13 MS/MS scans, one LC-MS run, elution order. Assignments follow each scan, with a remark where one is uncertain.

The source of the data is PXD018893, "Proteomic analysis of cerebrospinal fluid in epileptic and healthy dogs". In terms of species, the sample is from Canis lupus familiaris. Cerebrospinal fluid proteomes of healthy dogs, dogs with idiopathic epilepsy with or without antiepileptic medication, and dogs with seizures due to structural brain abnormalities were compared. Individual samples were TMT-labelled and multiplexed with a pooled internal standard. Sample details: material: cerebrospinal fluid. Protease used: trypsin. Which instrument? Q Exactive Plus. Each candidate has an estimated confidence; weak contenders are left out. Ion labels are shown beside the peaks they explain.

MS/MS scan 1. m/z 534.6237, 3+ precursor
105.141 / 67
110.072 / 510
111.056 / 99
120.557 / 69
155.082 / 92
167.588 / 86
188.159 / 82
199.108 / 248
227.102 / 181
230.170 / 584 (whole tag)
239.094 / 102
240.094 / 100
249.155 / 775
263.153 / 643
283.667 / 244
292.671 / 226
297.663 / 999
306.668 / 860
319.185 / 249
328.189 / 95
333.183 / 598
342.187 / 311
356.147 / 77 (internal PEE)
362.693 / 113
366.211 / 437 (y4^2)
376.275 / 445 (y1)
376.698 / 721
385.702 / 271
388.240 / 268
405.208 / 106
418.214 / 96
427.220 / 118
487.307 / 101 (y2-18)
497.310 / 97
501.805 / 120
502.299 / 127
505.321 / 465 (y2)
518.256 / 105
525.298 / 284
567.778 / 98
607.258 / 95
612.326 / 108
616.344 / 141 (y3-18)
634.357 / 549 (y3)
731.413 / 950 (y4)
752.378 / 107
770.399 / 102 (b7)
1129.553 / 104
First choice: [+42.0106]-QALNTLSTPEEK[+229.1629], 0.80

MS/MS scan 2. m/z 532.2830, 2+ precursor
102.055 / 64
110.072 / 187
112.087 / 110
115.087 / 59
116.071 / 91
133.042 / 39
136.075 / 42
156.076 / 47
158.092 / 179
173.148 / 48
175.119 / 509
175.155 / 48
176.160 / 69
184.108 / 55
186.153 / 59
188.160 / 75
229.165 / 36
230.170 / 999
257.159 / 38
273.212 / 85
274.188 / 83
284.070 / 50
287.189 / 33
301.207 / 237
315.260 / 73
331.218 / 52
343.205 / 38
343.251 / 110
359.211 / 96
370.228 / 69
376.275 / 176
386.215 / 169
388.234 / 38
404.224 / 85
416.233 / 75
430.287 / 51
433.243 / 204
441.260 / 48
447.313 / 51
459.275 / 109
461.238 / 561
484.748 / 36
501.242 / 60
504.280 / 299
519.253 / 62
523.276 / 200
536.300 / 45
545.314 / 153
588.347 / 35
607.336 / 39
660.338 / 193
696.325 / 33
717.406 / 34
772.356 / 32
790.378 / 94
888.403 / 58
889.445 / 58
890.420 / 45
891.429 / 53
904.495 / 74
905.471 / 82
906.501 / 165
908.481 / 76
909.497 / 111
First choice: unknown

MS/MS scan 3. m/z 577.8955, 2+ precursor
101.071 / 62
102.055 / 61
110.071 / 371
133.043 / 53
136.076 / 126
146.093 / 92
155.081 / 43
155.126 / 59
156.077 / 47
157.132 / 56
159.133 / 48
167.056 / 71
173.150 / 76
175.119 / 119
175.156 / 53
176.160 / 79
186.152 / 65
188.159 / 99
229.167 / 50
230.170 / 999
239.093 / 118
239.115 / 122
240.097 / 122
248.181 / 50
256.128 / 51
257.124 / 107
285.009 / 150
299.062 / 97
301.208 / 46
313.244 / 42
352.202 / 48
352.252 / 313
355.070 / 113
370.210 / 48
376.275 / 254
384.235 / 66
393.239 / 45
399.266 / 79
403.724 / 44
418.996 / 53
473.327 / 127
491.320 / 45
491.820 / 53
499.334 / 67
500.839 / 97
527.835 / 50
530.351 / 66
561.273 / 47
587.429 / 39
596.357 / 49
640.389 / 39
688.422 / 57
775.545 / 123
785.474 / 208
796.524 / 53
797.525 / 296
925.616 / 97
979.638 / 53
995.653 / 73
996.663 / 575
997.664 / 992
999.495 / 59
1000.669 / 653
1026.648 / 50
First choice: no reliable match

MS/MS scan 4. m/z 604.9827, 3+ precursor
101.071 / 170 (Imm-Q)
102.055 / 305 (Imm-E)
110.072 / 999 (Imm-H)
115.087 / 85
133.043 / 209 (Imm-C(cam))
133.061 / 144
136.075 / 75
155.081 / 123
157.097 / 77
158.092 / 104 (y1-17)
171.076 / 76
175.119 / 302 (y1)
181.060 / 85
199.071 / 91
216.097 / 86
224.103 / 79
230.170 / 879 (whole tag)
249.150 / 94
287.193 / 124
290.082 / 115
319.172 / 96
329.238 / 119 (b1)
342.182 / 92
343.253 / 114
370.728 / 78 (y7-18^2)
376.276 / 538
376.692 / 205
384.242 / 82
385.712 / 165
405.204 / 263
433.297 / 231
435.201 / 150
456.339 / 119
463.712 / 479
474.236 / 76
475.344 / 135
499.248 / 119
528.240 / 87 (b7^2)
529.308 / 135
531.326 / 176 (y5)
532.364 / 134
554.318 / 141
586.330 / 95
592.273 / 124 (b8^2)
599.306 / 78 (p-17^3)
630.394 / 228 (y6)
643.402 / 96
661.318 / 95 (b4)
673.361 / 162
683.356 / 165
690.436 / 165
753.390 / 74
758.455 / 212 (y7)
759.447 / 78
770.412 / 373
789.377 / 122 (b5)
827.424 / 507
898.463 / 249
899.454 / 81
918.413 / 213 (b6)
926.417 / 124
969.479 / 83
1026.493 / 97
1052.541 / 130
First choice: [+229.1629]-VC[+57.0215]DGQEHQVAVSVR, 0.85
PTMs: a TMT 6/10/11-plex tag on the N-terminus and carbamidomethylation on C2; Chemical formula: C72[13C]4H126N23[15N]O25S; Stretches of unproven order: C2-G4, A10-V13

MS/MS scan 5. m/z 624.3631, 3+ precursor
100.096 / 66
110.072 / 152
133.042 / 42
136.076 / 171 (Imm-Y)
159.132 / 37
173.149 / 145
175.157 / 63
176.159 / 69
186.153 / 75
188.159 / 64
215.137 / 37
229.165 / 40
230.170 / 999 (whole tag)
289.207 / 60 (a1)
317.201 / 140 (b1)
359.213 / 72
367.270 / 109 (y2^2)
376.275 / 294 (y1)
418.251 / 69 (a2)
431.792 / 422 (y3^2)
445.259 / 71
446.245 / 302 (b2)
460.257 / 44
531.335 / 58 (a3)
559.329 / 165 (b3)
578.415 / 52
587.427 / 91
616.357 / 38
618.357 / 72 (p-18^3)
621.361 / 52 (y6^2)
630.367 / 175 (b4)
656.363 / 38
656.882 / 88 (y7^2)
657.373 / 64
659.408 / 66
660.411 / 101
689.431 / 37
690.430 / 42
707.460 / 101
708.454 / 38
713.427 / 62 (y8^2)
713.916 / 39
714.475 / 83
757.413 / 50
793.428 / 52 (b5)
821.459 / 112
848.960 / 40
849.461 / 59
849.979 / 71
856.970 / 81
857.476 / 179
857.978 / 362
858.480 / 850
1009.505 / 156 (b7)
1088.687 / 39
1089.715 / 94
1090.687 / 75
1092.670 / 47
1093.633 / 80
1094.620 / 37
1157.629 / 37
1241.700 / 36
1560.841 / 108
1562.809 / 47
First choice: [+229.1629]-SEIAYTDEK[+229.1629]K[+229.1629], 0.99
PTMs: a TMT 6/10/11-plex tag on the N-terminus, a TMT 6/10/11-plex tag on K9 and a TMT 6/10/11-plex tag on K10; Chemical formula: C75[13C]12H142N15[15N]3O26; Stretches of unproven order: T6-D7

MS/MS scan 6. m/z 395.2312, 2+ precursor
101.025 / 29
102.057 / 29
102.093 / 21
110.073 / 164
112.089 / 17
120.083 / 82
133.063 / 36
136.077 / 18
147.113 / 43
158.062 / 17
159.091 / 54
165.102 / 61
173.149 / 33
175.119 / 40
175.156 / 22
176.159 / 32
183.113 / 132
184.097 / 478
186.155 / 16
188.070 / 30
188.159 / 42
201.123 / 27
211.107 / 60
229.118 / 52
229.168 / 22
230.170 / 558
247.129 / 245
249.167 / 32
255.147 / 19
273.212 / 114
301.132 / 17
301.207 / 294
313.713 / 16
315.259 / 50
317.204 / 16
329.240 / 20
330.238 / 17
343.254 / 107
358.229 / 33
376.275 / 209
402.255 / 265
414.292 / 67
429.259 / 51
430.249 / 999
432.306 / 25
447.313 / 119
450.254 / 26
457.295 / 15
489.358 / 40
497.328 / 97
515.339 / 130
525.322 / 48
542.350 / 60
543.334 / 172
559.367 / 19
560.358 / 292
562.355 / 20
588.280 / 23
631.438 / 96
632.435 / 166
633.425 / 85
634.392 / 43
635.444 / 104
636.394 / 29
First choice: no peptide assigned

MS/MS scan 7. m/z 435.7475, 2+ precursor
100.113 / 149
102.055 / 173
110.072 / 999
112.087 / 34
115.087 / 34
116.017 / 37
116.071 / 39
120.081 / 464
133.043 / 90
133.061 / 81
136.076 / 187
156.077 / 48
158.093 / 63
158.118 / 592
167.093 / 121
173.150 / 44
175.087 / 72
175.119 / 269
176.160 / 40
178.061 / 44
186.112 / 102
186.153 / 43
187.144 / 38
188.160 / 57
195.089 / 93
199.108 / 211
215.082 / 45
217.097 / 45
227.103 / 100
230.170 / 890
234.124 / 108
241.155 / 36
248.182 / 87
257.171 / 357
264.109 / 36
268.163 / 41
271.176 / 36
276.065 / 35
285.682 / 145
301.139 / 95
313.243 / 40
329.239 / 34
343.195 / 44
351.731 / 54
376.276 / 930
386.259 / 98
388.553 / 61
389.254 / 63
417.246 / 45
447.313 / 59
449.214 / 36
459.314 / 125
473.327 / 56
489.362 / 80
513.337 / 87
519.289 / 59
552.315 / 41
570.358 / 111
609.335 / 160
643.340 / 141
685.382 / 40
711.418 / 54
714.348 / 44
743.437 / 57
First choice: no confident match

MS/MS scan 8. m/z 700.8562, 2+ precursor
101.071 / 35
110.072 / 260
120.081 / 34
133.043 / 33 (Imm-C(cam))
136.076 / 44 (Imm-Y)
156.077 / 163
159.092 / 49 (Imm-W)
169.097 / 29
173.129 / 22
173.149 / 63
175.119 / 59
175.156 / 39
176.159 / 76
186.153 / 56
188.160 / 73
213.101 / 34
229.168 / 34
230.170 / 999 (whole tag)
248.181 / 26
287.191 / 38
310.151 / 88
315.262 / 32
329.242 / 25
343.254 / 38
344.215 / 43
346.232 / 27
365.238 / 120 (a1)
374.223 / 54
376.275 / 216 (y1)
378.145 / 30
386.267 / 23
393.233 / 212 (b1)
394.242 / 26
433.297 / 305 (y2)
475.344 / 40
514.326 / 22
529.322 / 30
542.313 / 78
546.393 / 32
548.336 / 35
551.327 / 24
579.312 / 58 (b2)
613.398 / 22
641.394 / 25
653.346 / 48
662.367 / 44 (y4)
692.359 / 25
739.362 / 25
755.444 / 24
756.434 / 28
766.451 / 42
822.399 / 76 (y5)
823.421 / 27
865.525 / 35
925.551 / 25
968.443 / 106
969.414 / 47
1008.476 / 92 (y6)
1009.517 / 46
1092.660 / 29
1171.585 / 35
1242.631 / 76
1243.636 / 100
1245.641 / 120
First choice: [+229.1629]-YWC[+57.0215]NDGK[+229.1629], 0.75

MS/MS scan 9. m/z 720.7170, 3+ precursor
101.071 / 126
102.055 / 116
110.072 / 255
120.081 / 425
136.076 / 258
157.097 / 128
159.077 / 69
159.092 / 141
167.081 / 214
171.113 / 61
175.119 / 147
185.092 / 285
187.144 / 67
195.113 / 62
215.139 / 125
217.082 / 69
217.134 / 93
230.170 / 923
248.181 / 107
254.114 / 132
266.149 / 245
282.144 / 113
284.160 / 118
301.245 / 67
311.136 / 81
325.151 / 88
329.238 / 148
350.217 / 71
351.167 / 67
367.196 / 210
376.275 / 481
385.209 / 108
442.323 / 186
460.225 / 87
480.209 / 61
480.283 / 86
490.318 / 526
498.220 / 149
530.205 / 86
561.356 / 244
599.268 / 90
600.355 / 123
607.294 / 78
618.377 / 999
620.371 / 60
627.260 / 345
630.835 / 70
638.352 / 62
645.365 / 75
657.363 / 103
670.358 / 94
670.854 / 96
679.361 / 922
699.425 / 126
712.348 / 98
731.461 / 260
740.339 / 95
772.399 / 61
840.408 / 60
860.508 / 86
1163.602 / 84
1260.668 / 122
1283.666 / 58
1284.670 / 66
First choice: none found

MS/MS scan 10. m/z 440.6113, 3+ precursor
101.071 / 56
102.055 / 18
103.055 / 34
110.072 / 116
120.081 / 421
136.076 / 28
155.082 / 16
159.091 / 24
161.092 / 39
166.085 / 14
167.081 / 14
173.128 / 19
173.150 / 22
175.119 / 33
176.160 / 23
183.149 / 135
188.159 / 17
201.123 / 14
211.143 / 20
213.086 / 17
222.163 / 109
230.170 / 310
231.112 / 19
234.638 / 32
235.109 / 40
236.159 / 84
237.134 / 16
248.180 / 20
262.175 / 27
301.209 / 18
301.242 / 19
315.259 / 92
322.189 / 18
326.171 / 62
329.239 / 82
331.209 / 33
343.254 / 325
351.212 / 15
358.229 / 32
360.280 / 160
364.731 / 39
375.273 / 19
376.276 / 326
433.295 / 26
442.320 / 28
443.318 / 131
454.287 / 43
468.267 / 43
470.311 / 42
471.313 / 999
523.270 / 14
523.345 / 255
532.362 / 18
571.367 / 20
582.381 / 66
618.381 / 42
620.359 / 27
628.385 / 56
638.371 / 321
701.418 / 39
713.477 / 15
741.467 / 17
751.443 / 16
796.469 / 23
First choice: unidentified

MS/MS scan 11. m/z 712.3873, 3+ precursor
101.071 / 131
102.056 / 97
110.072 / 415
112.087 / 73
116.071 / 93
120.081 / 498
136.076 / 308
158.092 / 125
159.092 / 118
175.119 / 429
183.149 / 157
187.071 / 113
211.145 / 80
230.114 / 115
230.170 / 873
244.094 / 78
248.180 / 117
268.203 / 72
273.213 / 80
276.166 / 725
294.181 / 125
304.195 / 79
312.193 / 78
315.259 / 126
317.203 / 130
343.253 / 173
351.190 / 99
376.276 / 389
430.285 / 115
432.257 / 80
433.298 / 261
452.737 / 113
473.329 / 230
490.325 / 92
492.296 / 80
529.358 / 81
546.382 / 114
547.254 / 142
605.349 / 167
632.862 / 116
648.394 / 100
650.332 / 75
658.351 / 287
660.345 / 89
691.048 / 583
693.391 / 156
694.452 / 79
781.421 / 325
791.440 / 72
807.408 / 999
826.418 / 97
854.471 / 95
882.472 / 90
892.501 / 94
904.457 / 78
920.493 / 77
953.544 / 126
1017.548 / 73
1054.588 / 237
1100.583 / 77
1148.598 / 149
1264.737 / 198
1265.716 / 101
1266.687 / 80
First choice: no peptide assigned

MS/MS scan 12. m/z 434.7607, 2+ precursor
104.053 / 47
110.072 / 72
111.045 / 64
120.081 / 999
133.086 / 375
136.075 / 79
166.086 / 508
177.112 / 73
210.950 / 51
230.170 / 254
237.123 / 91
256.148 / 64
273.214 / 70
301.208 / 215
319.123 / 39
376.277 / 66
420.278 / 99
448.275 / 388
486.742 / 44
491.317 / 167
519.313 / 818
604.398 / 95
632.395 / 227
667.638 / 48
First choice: unknown

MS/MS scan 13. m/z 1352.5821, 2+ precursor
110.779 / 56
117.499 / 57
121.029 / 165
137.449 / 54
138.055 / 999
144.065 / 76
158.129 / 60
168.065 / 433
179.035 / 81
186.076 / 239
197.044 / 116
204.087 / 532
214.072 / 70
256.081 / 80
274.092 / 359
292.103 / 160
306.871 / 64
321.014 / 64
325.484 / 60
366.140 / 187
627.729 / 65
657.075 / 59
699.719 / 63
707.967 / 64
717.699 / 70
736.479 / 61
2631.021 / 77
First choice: no confident match